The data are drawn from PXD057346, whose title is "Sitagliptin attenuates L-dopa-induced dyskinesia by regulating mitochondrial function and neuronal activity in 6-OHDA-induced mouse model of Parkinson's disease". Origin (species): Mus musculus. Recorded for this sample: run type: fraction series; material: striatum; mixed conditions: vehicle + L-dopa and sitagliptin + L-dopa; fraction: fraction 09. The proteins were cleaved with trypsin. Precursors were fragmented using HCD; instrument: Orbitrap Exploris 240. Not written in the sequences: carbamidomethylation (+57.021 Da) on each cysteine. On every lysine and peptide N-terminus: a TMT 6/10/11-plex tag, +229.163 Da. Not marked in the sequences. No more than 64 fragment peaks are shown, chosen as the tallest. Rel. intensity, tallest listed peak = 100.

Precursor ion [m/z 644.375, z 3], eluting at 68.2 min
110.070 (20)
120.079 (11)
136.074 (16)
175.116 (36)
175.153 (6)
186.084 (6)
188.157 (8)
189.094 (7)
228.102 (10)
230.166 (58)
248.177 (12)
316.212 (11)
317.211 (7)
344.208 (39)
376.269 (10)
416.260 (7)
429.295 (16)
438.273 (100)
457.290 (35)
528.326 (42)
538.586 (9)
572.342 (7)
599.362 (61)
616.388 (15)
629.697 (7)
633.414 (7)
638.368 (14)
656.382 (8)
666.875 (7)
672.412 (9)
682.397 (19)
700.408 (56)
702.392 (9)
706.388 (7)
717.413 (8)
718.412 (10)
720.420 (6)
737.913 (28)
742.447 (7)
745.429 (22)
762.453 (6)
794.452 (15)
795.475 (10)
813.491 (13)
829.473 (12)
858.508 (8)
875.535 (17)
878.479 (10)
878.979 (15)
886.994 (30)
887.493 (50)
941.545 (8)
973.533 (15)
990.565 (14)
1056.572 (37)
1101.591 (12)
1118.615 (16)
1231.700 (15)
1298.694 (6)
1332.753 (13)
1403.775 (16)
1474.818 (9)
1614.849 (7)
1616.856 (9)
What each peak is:
y1 +R: 175.116
y3 +TK: 633.414
y3^2: 317.211
y4 +E: 762.453
y5 +I: 875.535
y5^2: 438.273
y6 +D: 990.565
y7 +Q: 1118.615
y8 +L: 1231.700
y9 +T: 1332.753
y9^2: 666.875
y10 +A: 1403.775
y10^2: 702.392
y11 +A: 1474.818
y11^2: 737.913
y12^2 +L: 794.452
b1 +N: 344.208
b2 +L: 457.290
b3 +A: 528.326
b4 +A: 599.362
b5 +T: 700.408
b6 +L: 813.491
b7 +Q: 941.545
b8 +D: 1056.572
b10 +IE: 1298.694
y3-NH3: 616.388
y4-NH3: 745.429
y5-NH3: 858.508
y6-NH3: 973.533
y7-NH3: 1101.591
b5-H2O: 682.397
b6-H2O: 795.475
a1: 316.212
a2: 429.295
a5: 672.412
p-H2O^3: 638.368
tag ion: 230.166
Ranked matches:
- NLAATLQDIETKR, confident, 99%
PTMs: only the fixed ones
Chemical formula: C78[13C]8H149N21[15N]2O26
Backbone bonds with an ion: 11 of 12
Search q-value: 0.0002